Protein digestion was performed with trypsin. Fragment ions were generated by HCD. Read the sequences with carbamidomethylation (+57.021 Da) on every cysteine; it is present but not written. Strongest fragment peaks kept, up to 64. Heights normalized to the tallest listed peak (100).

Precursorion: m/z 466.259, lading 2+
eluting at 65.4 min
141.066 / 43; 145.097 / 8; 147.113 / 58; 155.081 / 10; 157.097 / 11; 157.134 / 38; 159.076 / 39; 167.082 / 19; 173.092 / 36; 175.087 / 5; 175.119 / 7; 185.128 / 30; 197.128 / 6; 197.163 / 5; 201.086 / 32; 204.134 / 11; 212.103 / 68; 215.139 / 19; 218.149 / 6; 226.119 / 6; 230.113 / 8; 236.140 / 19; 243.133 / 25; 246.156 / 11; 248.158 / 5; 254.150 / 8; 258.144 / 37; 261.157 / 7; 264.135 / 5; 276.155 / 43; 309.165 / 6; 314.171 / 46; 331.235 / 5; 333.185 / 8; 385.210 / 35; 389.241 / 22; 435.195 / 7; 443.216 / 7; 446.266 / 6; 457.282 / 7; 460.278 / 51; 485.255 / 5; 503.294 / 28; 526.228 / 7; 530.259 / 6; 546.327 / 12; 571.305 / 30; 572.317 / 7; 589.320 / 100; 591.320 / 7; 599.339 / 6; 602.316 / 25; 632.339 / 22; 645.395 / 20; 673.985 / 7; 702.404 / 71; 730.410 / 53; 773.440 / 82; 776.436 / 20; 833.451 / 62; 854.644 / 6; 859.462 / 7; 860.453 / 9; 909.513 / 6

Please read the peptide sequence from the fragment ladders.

Precursor m/z 466.259, charge 2+, neutral mass 930.503 Da.

y ladder, read from the C-terminal end, beginning with water plus a proton (19.018):
y1 147.113: +128.095 = K
y2 276.155: +129.042 = E
y3 389.241: +113.086 = L/I
y4 460.278: +71.037 = A
y5 589.320: +129.042 = E
y6 702.404: +113.084 = L/I
y7 773.440: +71.036 = A
MH+ - last y ion: 158.07 = a gap consistent with A + S, or G + T

b series (read from the N-terminus; start 1.007, a proton):
b2 159.076: +158.069 = a gap consistent with A + S, or G + T
b3 230.113: +71.037 = A

Result: [gap 158.069]ALEALEK, incomplete where a mass is shown. I and L are not distinguished.

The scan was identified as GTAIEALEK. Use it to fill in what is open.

The gap of 158.069 is GT, calculated 158.069.
The whole peptide comes to 930.502 Da, against 930.503 measured.

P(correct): 0.99
Matched peaks:
| m/z | ion |
|---|---|
| 141.066 | b2-H2O |
| 145.097 | int. TA-CO |
| 147.113 | y1 |
| 155.081 | int. TA-H2O |
| 157.134 | int. AI-CO |
| 159.076 | b2 |
| 173.092 | int. TA |
| 185.128 | int. AI |
| 201.086 | int. EA |
| 212.103 | b3-H2O |
| 215.139 | int. IE-CO |
| 230.113 | b3 |
| 243.133 | int. IE |
| 258.144 | y2-H2O |
| 276.155 | y2 |
| 314.171 | int. AIE |
| 385.210 | int. AIEA |
| 389.241 | y3 |
| 443.216 | int. EALE |
| 460.278 | y4 |
| 571.305 | y5-H2O |
| 589.320 | y5 |
| 702.404 | y6 |
| 773.440 | y7 |